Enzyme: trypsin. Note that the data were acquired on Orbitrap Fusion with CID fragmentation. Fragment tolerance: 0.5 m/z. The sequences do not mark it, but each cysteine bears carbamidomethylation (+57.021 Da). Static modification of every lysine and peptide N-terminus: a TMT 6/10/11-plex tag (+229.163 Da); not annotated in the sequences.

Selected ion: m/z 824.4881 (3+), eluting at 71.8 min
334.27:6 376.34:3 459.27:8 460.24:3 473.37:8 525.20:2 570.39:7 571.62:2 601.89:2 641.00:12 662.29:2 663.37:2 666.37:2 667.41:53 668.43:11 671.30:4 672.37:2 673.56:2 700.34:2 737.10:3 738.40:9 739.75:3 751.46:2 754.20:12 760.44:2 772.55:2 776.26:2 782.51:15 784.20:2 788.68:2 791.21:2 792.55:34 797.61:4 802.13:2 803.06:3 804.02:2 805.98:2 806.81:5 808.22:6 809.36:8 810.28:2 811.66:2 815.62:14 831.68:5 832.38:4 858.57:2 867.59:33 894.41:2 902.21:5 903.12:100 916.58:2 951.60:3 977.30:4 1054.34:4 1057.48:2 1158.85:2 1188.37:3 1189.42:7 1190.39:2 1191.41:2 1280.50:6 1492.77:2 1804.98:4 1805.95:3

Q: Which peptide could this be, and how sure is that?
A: LKPEGAPEPEGVAAPPPK (confidence 0.99)

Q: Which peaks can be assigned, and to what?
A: b(14)²⁺ at 903.12, y(4) at 667.41, y(6)-NH3 at 792.55, b(13)²⁺ at 867.59, b(11)²⁺ at 782.51, b(10)²⁺ at 754.20, b(8)²⁺ at 641.00, y(4) isotope at 668.43, y(5) at 738.40, y(2) at 473.37, y(6) at 809.36, y(3) at 570.39, y(4)²⁺ at 334.27, b(3) at 797.61, b(14) at 1804.98, y(1) at 376.34, b(15)²⁺ at 951.60, b(14) isotope at 1805.95, b(13)-H2O²⁺ at 858.57, y(6) isotope at 810.28

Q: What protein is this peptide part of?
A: Phosphatidylinositol 3,4,5-trisphosphate 5-phosphatase 2 (INPPL1, O15357), residues 961 to 978.

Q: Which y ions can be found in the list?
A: y1, y2, y3, y4, y5 and y6.

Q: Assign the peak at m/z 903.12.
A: m/z 903.12 = b(14)²⁺; the first 14 residues (LKPEGAPEPEGVAA), charge 2+.

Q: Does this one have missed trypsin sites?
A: There are none.